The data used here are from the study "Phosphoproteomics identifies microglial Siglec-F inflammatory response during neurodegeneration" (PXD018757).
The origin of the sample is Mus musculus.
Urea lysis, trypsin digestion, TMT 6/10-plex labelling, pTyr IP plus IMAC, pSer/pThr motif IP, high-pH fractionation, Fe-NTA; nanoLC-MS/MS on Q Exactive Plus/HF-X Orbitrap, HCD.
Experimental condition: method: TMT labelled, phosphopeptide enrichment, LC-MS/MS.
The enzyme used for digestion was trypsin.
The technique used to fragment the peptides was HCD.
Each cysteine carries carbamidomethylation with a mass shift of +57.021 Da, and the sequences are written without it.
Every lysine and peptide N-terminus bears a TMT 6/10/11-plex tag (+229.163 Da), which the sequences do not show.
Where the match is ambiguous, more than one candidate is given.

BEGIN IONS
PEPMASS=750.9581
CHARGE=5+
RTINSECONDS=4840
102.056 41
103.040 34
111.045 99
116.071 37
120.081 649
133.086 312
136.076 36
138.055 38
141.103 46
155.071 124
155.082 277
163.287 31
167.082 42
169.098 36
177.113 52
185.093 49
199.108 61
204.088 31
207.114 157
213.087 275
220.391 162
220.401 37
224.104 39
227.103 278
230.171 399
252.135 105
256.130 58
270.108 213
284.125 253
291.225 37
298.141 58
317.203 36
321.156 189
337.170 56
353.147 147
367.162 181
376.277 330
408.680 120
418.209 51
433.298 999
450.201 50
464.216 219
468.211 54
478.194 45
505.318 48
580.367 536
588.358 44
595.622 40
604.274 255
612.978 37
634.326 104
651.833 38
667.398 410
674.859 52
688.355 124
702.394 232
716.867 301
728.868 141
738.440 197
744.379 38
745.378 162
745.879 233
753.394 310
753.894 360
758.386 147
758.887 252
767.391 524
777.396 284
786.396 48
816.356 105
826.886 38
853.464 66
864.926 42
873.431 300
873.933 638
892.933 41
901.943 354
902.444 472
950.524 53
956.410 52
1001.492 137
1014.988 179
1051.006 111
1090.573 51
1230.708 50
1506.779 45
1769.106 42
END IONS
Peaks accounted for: 376.277 y(1) +K | 433.298 y(2) +G | 580.367 y(3) +F | 667.398 y(4) +S | 738.440 y(5) +A | 853.464 y(6) +D | 950.524 y(7) +P | 317.203 b(1) +S | 634.326 b(4) +STE | 688.355 b(12)^2 | 716.867 b(13)^2 +G | 767.391 b(14)^2 +T | 873.431 b(16)^2 +PD | 901.943 b(17)^2 +G | 1014.988 b(19)^2 +PE | 1090.573 y(9)-98 | 651.833 y(11)-98^2 | 728.868 y(13)-98^2 | 777.396 y(14)-98^2 | 758.386 b(14)-18^2 | 864.926 b(16)-17^2 | 892.933 b(17)-18^2 | 141.103 int AP-28 | 155.082 int PG | 169.098 int AP | 185.093 int PD-28 | 199.108 int TP | 213.087 int PD | 227.103 int PE | 252.135 int PPG | 256.130 int PGT | 270.108 int PDG | 284.125 int GPE | 298.141 int PEA | 367.162 int PDGP | 464.216 int PPGPD | 102.056 imm(E) | 120.081 imm(F) | 230.171 whole tag | 758.887 b(14)-18^2 iso1 | 902.444 b(17)^2 iso1
Sequences that fit: {"SSTEARPGTSTAGTPDGPEAPPGPDAS[+79.9663]PDASFGK": 0.99}
Molecular formula: C150[13C]8H247N40[15N]2O61P; Explained intensity: 64%; Backbone bonds with an ion: 15 of 33; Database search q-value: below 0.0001; Protein: Membrane-associated phosphatidylinositol transfer protein 1 (Pitpnm1, O35954); Location: 274-307; Organism: Mus musculus; Neutral mass: 3749.754 Da; Order not fixed by the main ion series: S2-E4, A5-A12, P15-D16, P18-E19, A20-S27